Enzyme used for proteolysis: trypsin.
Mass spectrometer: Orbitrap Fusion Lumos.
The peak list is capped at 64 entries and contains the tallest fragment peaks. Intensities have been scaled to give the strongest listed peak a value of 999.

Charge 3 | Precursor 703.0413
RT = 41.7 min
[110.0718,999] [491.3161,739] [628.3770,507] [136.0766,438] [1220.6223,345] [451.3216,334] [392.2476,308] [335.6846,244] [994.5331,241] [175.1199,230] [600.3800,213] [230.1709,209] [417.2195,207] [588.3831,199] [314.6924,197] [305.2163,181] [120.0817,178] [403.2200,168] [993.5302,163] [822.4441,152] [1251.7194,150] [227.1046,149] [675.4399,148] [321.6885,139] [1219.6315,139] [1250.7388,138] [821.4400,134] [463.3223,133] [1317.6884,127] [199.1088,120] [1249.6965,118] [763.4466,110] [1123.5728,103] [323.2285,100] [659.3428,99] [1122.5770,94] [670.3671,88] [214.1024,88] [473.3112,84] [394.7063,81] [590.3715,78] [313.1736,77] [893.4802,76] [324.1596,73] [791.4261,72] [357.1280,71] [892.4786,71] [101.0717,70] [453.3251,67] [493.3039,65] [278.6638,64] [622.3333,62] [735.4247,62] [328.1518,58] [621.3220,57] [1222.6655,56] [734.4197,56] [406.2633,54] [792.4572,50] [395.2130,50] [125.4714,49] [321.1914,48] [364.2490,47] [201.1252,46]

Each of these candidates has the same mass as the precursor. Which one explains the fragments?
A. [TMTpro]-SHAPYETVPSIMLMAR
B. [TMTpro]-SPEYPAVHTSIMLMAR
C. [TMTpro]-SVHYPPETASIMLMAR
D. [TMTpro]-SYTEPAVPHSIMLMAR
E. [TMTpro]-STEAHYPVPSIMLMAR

Option C. Count of matched b and y ions: 5 for A, 5 for B, 12 for C, 5 for D and 7 for E.

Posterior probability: 99%
Peak annotations:
110.07  Imm-H
136.08  Imm-Y
175.12  y1
199.11  internal-PE-CO
201.13  internal-SI
227.10  internal-PE
305.22  cleaved tag
314.69  b3^2+
324.16  internal-PPE
328.15  internal-PET
364.25  a1
392.25  b1
463.32  a2
473.31  b2-H2O
491.32  b2
600.38  a3
621.32  y5
628.38  b3
734.42  y6
821.44  y7
892.48  y8
893.48  y8 13C
993.53  y9
1122.58  y10
1123.57  y10 13C
1219.63  y11